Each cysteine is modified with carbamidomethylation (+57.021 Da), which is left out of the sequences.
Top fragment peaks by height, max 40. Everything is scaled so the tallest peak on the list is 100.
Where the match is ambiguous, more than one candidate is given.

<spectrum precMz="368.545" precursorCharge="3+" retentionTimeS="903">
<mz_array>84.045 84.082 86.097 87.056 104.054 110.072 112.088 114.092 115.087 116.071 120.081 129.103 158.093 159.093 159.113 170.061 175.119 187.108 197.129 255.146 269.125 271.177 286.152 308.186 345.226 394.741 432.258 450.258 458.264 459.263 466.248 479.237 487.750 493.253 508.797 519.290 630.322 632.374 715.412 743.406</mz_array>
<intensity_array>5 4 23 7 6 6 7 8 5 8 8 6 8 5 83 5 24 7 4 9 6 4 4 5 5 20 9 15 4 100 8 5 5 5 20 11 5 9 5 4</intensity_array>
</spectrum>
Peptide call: SVERLSSGLR - near certain
Calculated monoisotopic mass: 1102.6095 Da
Source protein: Flagellin (hag, A0A0S4KVJ2)
Residues: 28-37
Protein's organism: Candidatus Nitrospira
Observed mass: 1102.613 Da
Residues whose order the peaks leave open: G8-L9
Fragment annotation: 175.119 y1, 345.226 y3, 432.258 y4, 519.290 y5, 632.374 y6, 394.741 y7++, 459.263 y8++, 508.797 y9++, 187.108 b2, 158.093 y1-NH3, 271.177 y2-NH3, 450.258 y8-H2O++, 159.113 a2, 286.152 internal ER, 84.045 Imm-E-H2O, 86.097 Imm-L/I, 112.088 Imm-R-NH3

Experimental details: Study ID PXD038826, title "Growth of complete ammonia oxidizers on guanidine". Organism(s): Candidatus Nitrospira inopinata. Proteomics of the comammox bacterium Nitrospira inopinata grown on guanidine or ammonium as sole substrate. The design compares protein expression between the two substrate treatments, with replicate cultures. Proteins were subjected to digestion with trypsin. Fragmentation: HCD; instrument: Q Exactive HF.